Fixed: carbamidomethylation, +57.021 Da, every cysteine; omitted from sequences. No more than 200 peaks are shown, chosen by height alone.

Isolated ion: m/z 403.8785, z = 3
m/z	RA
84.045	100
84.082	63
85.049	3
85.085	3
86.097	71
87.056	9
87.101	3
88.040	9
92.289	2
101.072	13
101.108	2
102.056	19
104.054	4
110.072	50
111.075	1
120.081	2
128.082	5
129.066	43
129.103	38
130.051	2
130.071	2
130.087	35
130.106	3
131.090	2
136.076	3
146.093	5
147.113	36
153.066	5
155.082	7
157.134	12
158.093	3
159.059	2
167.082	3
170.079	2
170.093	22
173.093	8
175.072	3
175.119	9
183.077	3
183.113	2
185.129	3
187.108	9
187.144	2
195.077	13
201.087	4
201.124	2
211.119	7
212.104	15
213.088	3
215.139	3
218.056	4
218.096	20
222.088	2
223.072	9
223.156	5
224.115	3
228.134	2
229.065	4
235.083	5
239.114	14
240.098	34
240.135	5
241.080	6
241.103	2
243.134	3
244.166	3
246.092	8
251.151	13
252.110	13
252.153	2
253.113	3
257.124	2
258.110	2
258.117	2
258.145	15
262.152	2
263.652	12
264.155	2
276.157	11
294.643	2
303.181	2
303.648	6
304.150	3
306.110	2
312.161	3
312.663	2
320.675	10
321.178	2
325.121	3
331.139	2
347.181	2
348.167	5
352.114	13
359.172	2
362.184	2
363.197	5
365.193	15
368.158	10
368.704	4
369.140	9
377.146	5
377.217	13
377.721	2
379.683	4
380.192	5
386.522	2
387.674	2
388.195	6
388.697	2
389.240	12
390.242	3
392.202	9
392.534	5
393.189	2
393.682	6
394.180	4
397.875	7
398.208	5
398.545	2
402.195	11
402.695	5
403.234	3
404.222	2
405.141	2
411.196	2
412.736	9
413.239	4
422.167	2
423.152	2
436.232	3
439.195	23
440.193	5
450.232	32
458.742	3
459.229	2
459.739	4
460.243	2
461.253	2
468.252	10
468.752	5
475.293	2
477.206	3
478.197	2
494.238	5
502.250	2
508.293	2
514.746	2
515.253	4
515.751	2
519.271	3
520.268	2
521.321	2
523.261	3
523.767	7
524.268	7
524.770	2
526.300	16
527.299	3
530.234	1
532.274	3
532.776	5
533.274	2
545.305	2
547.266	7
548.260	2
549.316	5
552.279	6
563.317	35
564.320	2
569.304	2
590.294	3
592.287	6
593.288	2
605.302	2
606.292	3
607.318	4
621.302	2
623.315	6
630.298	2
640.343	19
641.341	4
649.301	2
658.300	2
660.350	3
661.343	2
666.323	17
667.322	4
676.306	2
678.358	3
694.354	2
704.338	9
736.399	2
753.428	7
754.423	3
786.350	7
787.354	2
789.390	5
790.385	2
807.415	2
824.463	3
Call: QQEALNHLEK
Reliability: 0.99
Molecular formula: C51H84N16O18
Calculated mass: 1208.6149 Da
Precursor error: -1.1 ppm
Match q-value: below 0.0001
From protein: Proteasome alpha-type subunits domain-containing protein (FUG_LOCUS35036, A0A2H3FFK4)
Observed mass: 1208.614 Da
Stretches of unproven order: none
Fragment matches: y1 147.113 | y2 276.157 | y3 389.240 | y4 526.300 | y4 2+ 263.652 | y5 640.343 | y5 2+ 320.675 | y6 753.428 | y6 2+ 377.217 | y7 824.463 | y7 2+ 412.736 | b2 257.124 | b7 2+ 411.196 | y1-H2O 129.103 | y1-NH3 130.087 | y2-H2O 258.145 | y4-H2O 508.293 | y5-NH3 623.315 | y5-NH3 2+ 312.161 | y6-NH3 736.399 | y6-NH3 2+ 368.704 | y8-H2O 2+ 468.252 | y9-NH3 2+ 532.776 | b2-H2O 239.114 | b2-NH3 240.098 | b3-H2O 368.158 | b3-NH3 369.140 | b4-H2O 439.195 | b5-H2O 552.279 | b6-H2O 666.323 | b7-H2O 2+ 402.195 | b8-NH3 2+ 459.229 | b9-H2O 2+ 523.261 | a1 101.072 | precursor-H2O 3+ 397.875 | int(HLE-H2O) 362.184 | int(LNH) 365.193 | int(HLE) 380.192 | int(ALNH) 436.232 | int(NHLE) 494.238 | immonium E-H2O 84.045 | immonium K-NH3 84.082 | immonium L/I 86.097 | immonium N 87.056 | immonium K 101.108 | immonium E 102.056 | immonium H 110.072 | immonium E-H2O isotope 85.049 | immonium K-NH3 isotope 85.085 | immonium L/I isotope 87.101 | immonium H isotope 111.075 | y1-NH3 isotope 131.090 | b2-NH3 isotope 241.103 | y4 2+ isotope 264.155 | y5-NH3 2+ isotope 312.663 | y5 2+ isotope 321.178 | y6 2+ isotope 377.721 | y3 isotope 390.242 | precursor-H2O 3+ isotope 398.208 | precursor-H2O 3+ 2nd isotope 398.545 | b7-H2O 2+ isotope 402.695 | y7 2+ isotope 413.239 | y8-H2O 2+ isotope 468.752 | y4 isotope 527.299 | y9-NH3 2+ isotope 533.274 | y5 isotope 641.341 | b6-H2O isotope 667.322

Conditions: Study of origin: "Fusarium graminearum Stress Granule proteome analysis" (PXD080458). The sample comes from Fusarium graminearum. Sample conditions: extract: stress granule-enriched fraction. The protease here was trypsin. Spectrometer: Q Exactive.